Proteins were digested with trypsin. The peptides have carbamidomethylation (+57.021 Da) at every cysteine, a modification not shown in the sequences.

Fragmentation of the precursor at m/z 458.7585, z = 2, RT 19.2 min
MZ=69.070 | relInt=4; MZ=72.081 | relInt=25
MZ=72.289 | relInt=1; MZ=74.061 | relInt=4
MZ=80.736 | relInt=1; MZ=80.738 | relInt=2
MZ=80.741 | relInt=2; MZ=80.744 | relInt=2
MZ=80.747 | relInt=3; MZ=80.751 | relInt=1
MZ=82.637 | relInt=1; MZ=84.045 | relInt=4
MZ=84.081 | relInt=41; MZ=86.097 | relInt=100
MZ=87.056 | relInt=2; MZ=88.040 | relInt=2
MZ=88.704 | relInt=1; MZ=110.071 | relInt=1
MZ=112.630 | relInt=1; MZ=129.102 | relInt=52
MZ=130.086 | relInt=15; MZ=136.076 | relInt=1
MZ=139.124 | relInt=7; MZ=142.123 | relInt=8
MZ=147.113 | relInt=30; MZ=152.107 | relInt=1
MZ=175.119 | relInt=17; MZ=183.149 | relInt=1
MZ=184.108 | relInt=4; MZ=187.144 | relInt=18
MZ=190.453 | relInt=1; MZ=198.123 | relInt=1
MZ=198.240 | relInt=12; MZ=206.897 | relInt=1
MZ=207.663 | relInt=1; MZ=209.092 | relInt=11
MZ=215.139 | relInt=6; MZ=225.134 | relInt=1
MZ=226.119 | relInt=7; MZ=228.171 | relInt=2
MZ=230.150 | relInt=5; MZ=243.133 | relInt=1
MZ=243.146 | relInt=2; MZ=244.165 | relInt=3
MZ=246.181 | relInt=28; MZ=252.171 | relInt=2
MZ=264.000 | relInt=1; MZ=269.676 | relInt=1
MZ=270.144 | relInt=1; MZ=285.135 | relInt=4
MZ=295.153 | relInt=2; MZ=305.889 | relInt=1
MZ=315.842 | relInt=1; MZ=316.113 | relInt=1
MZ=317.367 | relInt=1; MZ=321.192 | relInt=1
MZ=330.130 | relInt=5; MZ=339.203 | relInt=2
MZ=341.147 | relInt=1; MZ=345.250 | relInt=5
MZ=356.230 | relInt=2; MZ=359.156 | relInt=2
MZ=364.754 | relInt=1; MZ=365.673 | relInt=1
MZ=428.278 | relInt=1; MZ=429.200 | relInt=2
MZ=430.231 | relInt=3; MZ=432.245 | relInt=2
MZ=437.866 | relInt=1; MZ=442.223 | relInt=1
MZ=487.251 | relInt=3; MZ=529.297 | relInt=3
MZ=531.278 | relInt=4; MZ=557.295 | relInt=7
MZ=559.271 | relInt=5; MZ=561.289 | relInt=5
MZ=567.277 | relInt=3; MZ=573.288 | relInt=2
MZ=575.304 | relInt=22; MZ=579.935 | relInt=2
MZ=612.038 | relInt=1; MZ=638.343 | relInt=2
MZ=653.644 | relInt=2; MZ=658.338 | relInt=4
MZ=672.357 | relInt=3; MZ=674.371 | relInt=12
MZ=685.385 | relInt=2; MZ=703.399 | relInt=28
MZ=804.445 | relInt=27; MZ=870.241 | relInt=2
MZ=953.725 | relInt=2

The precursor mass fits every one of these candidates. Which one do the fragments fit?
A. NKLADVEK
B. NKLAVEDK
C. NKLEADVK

Result: C, NKLEADVK.

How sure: firm, 98%
Annotation: 72.08 (Imm-V) | 84.05 (Imm-E-H2O) | 84.08 (Imm-K-NH3) | 86.10 (Imm-L/I) | 87.06 (a1) | 88.04 (Imm-D) | 129.10 (y1-H2O) | 130.09 (y1-NH3) | 147.11 (y1) | 225.13 (b2-H2O) | 226.12 (b2-NH3) | 228.17 (y2-H2O) | 243.15 (b2) | 246.18 (y2) | 270.14 (b5-NH3++) | 316.11 (internal-EAD) | 339.20 (b3-NH3) | 356.23 (b3) | 429.20 (internal-LEAD) | 432.25 (y4) | 561.29 (y5) | 674.37 (y6)